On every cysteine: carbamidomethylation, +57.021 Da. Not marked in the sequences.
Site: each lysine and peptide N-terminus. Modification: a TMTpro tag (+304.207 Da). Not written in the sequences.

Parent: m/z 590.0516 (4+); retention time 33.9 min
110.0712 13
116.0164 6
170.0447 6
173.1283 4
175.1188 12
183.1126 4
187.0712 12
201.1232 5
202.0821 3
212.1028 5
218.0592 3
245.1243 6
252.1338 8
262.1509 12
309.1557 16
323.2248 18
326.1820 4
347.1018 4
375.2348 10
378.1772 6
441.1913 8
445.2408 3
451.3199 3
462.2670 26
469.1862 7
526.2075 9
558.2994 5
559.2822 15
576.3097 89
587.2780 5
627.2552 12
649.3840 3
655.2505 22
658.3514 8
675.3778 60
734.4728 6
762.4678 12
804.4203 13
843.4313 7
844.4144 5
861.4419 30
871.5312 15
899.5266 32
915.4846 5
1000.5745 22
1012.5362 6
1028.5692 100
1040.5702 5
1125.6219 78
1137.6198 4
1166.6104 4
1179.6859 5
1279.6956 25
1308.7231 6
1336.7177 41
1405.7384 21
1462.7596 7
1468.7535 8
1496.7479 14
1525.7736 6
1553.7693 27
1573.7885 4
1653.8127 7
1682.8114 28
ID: LSSGLHEPPGGCGEVNSLSR - almost certain, 99%
Modifications: only the fixed ones
Chemical formula: C92[13C]7H162N28[15N]2O34S
Monoisotopic mass: 2356.1766 Da
Mass error: +0.3 ppm
Cleavages seen: 15 of 19
Neutral mass: 2356.177 Da
Residues whose order the peaks leave open: L1-G4, P9-G10
Explained peaks: 175.1188: y1 | 262.1509: y2 | 375.2348: y3 | 462.2670: y4 | 576.3097: y5 | 675.3778: y6 | 804.4203: y7 | 861.4419: y8 | 649.3840: b4 | 762.4678: b5 | 899.5266: b6 | 1028.5692: b7 | 1125.6219: b8 | 1279.6956: b10 | 1336.7177: b11 | 1496.7479: b12 | 1553.7693: b13 | 1682.8114: b14 | 245.1243: y2-NH3 | 445.2408: y4-NH3 | 558.2994: y5-H2O | 559.2822: y5-NH3 | 658.3514: y6-NH3 | 843.4313: y8-H2O | 844.4144: y8-NH3 | 734.4728: a5 | 871.5312: a6 | 1000.5745: a7 | 1308.7231: a11 | 1468.7535: a12 | 1525.7736: a13 | 173.1283: int SL-CO | 183.1126: int SL-H2O | 187.0712: int GE | 201.1232: int SL | 202.0821: int NS | 212.1028: int PGG | 218.0592: int GC | 252.1338: int PPG | 309.1557: int PPGG | 347.1018: int CGE | 469.1862: int PPGGC | 526.2075: int PPGGCG | 110.0712: immonium H

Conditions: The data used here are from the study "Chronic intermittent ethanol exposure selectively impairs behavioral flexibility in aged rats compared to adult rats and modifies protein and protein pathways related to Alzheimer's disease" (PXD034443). The origin of the sample is Rattus norvegicus. The sample: material: hippocampus; time: young adult (8 weeks old at start); tmt mix: ethanol gavage and water gavage rats; fraction: 22. Digested with trypsin. For these measurements the instrument was Q Exactive HF.